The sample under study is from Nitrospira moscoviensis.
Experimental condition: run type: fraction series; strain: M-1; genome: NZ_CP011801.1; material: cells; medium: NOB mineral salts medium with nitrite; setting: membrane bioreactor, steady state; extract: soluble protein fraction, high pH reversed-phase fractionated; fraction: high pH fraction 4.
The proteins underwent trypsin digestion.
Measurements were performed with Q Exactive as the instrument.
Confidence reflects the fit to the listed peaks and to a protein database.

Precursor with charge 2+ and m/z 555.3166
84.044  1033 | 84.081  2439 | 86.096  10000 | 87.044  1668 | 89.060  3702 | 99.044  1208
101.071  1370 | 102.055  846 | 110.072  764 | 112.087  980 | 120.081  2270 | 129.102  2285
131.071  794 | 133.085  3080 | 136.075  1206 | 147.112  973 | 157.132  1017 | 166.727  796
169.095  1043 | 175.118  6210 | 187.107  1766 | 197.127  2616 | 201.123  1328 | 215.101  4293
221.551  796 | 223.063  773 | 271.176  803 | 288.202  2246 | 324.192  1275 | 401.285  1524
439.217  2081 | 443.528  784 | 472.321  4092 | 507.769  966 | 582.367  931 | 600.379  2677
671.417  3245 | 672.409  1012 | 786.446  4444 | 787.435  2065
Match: (pyro)-QIVDAQAIIR 99%
Chemical formula: C49H84N14O15; Calculated mass: 1108.6241 Da; Precursor error: -4.9 ppm; Backbone bonds with an ion: 7 of 9; From protein: Cobalt-precorrin-3B C(17)-methyltransferase (cbiH, A0A0K2GAP9); Residues: 179-188; Measured neutral mass: 1108.619 Da; Stretches of unproven order: Q1-V3
Ion assignments: y1 (175.118) | y2 (288.202) | y3 (401.285) | y4 (472.321) | y5 (600.379) | y6 (671.417) | y7 (786.446) | b3 (324.192) | b4 (439.217) | y2-NH3 (271.176) | a1 (84.044) | a2 (197.127) | internal VD-CO (187.107) | internal VD (215.101) | imm. L/I (86.096) | imm. Q (101.071) | imm. R-NH3 (112.087)